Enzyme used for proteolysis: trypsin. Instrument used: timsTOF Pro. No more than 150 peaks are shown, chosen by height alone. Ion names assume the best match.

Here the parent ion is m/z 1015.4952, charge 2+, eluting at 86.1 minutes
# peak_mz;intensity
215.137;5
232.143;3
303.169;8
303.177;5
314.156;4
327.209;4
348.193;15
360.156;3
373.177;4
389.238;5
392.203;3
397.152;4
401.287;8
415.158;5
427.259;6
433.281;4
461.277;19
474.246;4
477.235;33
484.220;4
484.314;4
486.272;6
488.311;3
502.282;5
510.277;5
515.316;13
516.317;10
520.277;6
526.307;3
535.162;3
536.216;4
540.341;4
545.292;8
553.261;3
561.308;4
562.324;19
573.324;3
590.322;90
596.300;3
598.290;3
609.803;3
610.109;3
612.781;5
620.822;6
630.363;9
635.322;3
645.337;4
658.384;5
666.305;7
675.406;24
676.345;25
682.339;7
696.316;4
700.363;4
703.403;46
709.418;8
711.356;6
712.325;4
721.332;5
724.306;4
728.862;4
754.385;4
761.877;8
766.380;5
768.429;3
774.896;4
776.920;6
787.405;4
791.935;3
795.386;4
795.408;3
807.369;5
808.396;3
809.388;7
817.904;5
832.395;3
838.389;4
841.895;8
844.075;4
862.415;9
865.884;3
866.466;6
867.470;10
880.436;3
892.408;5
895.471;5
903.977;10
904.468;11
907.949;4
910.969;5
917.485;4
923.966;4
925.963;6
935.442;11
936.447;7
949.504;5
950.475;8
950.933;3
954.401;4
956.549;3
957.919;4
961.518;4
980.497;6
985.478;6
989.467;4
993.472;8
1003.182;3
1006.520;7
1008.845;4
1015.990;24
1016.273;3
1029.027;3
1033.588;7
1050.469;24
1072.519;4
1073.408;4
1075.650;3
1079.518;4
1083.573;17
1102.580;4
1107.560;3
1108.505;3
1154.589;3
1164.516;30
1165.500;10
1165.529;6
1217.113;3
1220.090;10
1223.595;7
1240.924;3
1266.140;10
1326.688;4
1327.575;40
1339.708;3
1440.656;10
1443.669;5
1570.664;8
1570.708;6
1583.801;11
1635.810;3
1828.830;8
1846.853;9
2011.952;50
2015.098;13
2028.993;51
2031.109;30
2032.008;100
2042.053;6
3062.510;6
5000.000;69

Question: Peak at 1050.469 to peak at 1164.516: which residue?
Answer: The residue mass of asparagine (N) is 114.043, which matches the gap of 114.047.

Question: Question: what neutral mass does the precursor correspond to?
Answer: The value is 2028.976 Da, the product of (m/z − 1.00728) and 2.

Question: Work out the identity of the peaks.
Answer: 401.287: y3, 676.345: y5, 935.442: y7, 1050.469: y8, 1164.516: y9, 1327.575: y10, 1440.656: y11, 841.895: y13^2+, 348.193: b3, 461.277: b4, 590.322: b5, 703.403: b6, 866.466: b7, 1223.595: b10, 712.325: y11-17^2+, 1828.830: y14-17, 433.281: a4, 562.324: a5, 675.406: a6, 477.235: internal-AYLE, 535.162: internal-DQMC[+57.0215], 936.447: y7 M+1, 1165.529: y9 M+1

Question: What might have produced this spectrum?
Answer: IAYLEIYNDQMC[+57.0215]DLLR - 0.99